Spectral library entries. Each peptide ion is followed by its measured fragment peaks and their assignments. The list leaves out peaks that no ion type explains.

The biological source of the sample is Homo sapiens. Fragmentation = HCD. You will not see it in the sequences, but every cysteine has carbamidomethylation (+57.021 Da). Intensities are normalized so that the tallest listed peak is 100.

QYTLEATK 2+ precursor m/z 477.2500
129.103 | 6% "y1-H2O"
130.087 | 2% "y1-NH3"
136.076 | 3% "immonium Y"
147.113 | 9% "y1"
187.144 | 2% "internal TL-CO"
215.141 | 1% "internal TL"
248.162 | 8% "y2"
264.135 | 7% "a2"
274.119 | 2% "b2-H2O"
275.103 | 2% "b2-NH3"
292.131 | 2% "b2"
319.200 | 15% "y3"
331.691 | 5% "y6++"
376.153 | 9% "b3-NH3"
430.231 | 2% "y4-H2O"
448.242 | 21% "y4"
468.247 | 100% "precursor-H2O++"
489.233 | 2% "b4-NH3"
561.330 | 10% "y5"
617.300 | 2% "b5-H2O"
662.375 | 25% "y6"
688.337 | 2% "b6-H2O"
How sure: high

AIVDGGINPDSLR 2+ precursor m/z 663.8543
157.133 | 100% "a2"
173.128 | 14% "internal SL-CO"
175.119 | 23% "y1"
185.128 | 89% "b2"
187.108 | 6% "internal VD-CO"
201.124 | 14% "internal SL"
215.102 | 10% "internal VD"
230.077 | 11% "internal DGG"
329.145 | 6% "internal VDGG"
343.160 | 10% "internal DGGI"
375.236 | 23% "y3"
587.314 | 52% "y5"
701.357 | 48% "y6"
814.443 | 13% "y7"
871.464 | 20% "y8"
928.483 | 58% "y9"
1026.484 | 6% "y10-NH3"
1043.512 | 86% "y10"
1142.584 | 44% "y11"
How sure: very high

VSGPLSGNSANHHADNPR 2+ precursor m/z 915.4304
175.119 | 41% "y1"
242.113 | 11% "internal SGP"
272.171 | 49% "y2"
355.197 | 14% "internal SGPL"
386.214 | 100% "y3"
572.279 | 60% "y5"
679.793 | 13% "y13-H2O++"
709.334 | 79% "y6"
793.864 | 20% "y15++"
822.388 | 19% "y16++"
846.393 | 58% "y7"
906.431 | 20% "precursor-H2O++"
906.917 | 57% "precursor-NH3++"
960.437 | 14% "y8"
1118.496 | 13% "y10"
1232.561 | 13% "y11"
1289.549 | 36% "y12"
1376.599 | 32% "y13"
1377.601 | 41% "y13 isotope"
1444.629 | 16% "b15"
How sure: very high

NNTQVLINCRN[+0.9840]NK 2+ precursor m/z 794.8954
101.071 | 14% "immonium Q"
129.102 | 30% "y1-H2O"
130.085 | 12% "y1-NH3"
147.112 | 26% "y1"
212.066 | 25% "b2-NH3"
229.093 | 84% "b2"
230.114 | 22% "internal TQ"
244.128 | 11% "y2-NH3"
261.155 | 100% "y2"
312.130 | 39% "b3-H2O"
313.111 | 18% "b3-NH3"
330.141 | 31% "b3"
440.187 | 22% "b4-H2O"
441.173 | 13% "b4-NH3"
458.195 | 27% "b4"
540.237 | 15% "b5-NH3"
557.267 | 22% "b5"
692.310 | 15% "y5"
786.378 | 14% "precursor-NH3++"
786.875 | 16% "precursor-NH3++ isotope"
789.325 | 15% "y6-NH3"
806.356 | 55% "y6"
919.438 | 51% "y7"
1015.495 | 17% "y8-NH3"
1032.522 | 80% "y8"
1131.593 | 47% "y9"
1259.658 | 23% "y10"
1328.636 | 38% "b11"
How sure: very high